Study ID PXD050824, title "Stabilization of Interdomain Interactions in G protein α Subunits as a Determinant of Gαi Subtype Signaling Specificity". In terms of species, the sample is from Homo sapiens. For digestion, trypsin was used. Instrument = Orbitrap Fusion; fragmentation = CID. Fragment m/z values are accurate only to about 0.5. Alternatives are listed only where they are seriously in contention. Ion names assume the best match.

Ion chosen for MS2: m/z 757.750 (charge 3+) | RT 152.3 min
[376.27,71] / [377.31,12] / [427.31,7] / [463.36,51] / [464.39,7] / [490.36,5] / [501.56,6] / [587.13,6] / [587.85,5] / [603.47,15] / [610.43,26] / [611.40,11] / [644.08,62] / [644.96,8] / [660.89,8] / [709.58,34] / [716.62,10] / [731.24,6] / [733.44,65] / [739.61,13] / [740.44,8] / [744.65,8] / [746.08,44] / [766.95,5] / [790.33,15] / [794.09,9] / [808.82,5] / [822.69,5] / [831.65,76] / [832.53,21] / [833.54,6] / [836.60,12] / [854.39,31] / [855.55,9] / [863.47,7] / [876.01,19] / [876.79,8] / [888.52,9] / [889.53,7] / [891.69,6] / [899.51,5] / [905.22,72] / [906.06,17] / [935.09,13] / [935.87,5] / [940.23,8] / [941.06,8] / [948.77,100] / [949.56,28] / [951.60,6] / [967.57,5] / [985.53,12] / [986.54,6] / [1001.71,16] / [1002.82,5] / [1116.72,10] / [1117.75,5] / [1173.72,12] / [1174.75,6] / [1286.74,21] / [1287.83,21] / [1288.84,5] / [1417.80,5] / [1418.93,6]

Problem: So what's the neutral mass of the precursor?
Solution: The value is 2270.228 Da, the product of (m/z − 1.00728) and 3.

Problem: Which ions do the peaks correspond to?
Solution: 376.27: y1 | 463.36: y2 | 610.43: y3 | 739.61: y4 | 854.39: y5 | 985.53: y6 | 891.69: y14++ | 490.36: b2 | 603.47: b3 | 716.62: b4 | 888.52: b6 | 1001.71: b7 | 1116.72: b8 | 1173.72: b9 | 1286.74: b10 | 644.08: b10++ | 1417.80: b11 | 709.58: b11++ | 766.95: b12++ | 831.65: b13++ | 905.22: b14++ | 948.77: b15++ | 967.57: y6-H2O | 822.69: b13-H2O++ | 464.39: y2 isotope | 611.40: y3 isotope | 740.44: y4 isotope | 855.55: y5 isotope | 889.53: b6 isotope | 986.54: y6 isotope | 1002.82: b7 isotope | 1117.75: b8 isotope | 1174.75: b9 isotope | 1287.83: b10 isotope

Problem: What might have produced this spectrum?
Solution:
1) (tmt)-FLILGDIDGLMDEFSK(tmt) - 99%

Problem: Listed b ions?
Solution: b2, b3, b4, b6, b7, b8, b9, b10, b11, b12, b13, b14 and b15.

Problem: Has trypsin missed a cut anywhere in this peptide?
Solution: Count: 0.